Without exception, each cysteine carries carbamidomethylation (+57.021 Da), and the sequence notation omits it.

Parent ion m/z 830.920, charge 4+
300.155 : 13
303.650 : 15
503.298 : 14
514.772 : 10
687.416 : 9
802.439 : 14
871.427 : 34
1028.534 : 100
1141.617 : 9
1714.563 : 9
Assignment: VGSNDNFDKLTIEIM(+15.99)TNGTIIPEDALGLSAR 0.60
Observed mass: 3319.651 Da
What each peak is: 300.155 -> int DAL | 503.298 -> y5 | 514.772 -> y10 2+ | 687.416 -> y7 | 802.439 -> y8 | 1028.534 -> y10 | 1141.617 -> y11

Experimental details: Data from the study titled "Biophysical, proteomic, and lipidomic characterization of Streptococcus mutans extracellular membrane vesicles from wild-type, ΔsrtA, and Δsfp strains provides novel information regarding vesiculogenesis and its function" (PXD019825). Taxonomy: Streptococcus mutans serotype C. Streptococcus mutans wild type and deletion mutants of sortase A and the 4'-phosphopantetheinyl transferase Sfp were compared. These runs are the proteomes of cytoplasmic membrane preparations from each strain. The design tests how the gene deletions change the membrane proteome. Sample conditions: material: cytoplasmic membrane; medium: Terleckyj defined medium; genotype: srtA deletion. Cleavage enzyme: trypsin. The mass spectrometer was Q Exactive HF.